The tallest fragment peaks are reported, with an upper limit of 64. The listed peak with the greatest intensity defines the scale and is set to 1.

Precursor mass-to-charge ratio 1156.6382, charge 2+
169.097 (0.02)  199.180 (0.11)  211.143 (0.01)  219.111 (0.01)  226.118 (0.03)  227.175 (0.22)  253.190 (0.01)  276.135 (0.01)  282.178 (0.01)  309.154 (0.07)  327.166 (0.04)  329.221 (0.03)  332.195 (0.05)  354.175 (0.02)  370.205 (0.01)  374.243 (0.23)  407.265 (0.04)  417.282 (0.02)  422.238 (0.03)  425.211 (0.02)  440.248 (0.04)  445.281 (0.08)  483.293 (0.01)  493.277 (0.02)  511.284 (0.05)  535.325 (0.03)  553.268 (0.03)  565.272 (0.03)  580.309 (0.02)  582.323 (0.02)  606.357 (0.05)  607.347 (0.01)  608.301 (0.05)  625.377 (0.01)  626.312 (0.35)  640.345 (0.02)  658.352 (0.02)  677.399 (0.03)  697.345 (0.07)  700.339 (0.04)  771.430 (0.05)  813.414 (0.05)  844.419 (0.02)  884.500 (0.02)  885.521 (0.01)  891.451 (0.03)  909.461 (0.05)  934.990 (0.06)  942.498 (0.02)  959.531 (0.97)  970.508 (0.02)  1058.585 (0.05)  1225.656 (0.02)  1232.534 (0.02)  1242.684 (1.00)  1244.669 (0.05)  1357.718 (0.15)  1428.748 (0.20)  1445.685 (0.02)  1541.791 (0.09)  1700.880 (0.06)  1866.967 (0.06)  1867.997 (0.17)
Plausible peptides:
  LIFAPAGTLADPSVPGQAAQFLK, probability 0.99
PTMs: none; Formula: C108H170N26O30; Monoisotopic mass: 2311.2576 Da; Error: +1.8 ppm; Protein match: pyridoxal 5'-phosphate synthase (SMACR_00947, A0A8S8ZPP2); Protein positions: 44-66; Organism: Sordaria macrospora; Observed mass: 2311.262 Da; Order taken from the database: P5-L9, P12-V14, P15-Q17, F21-K23
Fragment ions:
169.097 (0.02)[AP internal]  199.180 (0.11)[a2]  211.143 (0.01)[n/a]  219.111 (0.01)[FA internal]  226.118 (0.03)[PAG internal]  227.175 (0.22)[b2]  253.190 (0.01)[n/a]  276.135 (0.01)[QF internal]  282.178 (0.01)[n/a]  309.154 (0.07)[n/a]  327.166 (0.04)[PAGT internal]  329.221 (0.03)[n/a]  332.195 (0.05)[IFA internal]  354.175 (0.02)[PGQA internal]  370.205 (0.01)[n/a]  374.243 (0.23)[b3]  407.265 (0.04)[y3]  417.282 (0.02)[n/a]  422.238 (0.03)[n/a]  425.211 (0.02)[PGQAA internal]  440.248 (0.04)[PAGTL internal]  445.281 (0.08)[b4]  483.293 (0.01)[n/a]  493.277 (0.02)[n/a]  511.284 (0.05)[PAGTLA internal]  535.325 (0.03)[y4]  553.268 (0.03)[n/a]  565.272 (0.03)[n/a]  580.309 (0.02)[n/a]  582.323 (0.02)[n/a]  606.357 (0.05)[y5]  607.347 (0.01)[n/a]  608.301 (0.05)[n/a]  625.377 (0.01)[n/a]  626.312 (0.35)[n/a]  640.345 (0.02)[n/a]  658.352 (0.02)[n/a]  677.399 (0.03)[y6]  697.345 (0.07)[n/a]  700.339 (0.04)[n/a]  771.430 (0.05)[n/a]  813.414 (0.05)[n/a]  844.419 (0.02)[n/a]  884.500 (0.02)[n/a]  885.521 (0.01)[n/a]  891.451 (0.03)[n/a]  909.461 (0.05)[n/a]  934.990 (0.06)[n/a]  942.498 (0.02)[y9-NH3]  959.531 (0.97)[y9]  970.508 (0.02)[n/a]  1058.585 (0.05)[n/a]  1225.656 (0.02)[y12-NH3]  1232.534 (0.02)[n/a]  1242.684 (1.00)[y12]  1244.669 (0.05)[n/a]  1357.718 (0.15)[y13]  1428.748 (0.20)[y14]  1445.685 (0.02)[n/a]  1541.791 (0.09)[n/a]  1700.880 (0.06)[n/a]  1866.967 (0.06)[n/a]  1867.997 (0.17)[y19]

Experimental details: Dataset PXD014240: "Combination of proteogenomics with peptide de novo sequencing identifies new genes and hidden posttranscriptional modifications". Biological source: Sordaria macrospora. Experimental condition: strain: R19027 (wild type); genotype: wild type; genome: PRJNA391581; material: mycelium; time: 7 days; medium: BMM liquid medium; method: trypsin digestion, pH 8. For digestion, trypsin was used.